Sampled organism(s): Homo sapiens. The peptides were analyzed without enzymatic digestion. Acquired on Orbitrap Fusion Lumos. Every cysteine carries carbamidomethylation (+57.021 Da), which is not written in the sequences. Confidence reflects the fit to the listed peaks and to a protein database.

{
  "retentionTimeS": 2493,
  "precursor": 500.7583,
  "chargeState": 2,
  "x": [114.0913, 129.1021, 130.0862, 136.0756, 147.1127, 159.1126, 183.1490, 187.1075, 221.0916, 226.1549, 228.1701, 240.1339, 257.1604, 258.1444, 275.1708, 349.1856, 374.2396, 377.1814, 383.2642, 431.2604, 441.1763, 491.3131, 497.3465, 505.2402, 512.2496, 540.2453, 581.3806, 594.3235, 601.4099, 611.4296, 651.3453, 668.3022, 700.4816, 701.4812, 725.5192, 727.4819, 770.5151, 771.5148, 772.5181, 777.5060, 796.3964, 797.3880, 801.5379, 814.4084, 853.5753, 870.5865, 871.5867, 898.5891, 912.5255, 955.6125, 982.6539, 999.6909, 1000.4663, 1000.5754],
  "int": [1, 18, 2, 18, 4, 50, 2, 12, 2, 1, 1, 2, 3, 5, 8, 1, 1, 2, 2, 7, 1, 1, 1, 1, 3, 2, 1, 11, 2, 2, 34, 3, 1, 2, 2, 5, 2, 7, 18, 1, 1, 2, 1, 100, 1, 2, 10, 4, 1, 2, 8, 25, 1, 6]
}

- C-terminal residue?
  Lysine [K].

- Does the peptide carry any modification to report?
  No, none to report.

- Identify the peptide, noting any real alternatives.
  * SVYGYGVQK | 0.99

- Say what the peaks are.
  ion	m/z
y1	147.11
y2	275.17
y3	374.24
y4	431.26
y5	594.32
y6	651.35
y7	814.41
b2	187.11
y1-H2O	129.10
y1-NH3	130.09
y2-H2O	257.16
y2-NH3	258.14
y7-NH3	797.39
a2	159.11
internal YG	221.09
internal GYGV	377.18
internal YGYG	441.18
Imm-Y	136.08

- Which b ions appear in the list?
  b2.

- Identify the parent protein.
  Far upstream element-binding protein 3 (FUBP3, Q96I24), residues 49 to 57.

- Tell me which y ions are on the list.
  y1, y2, y3, y4, y5, y6 and y7.

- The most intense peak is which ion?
  The annotation at m/z 814.4084 is y7, which stands for the last 7 residues (YGYGVQK), charge 1+.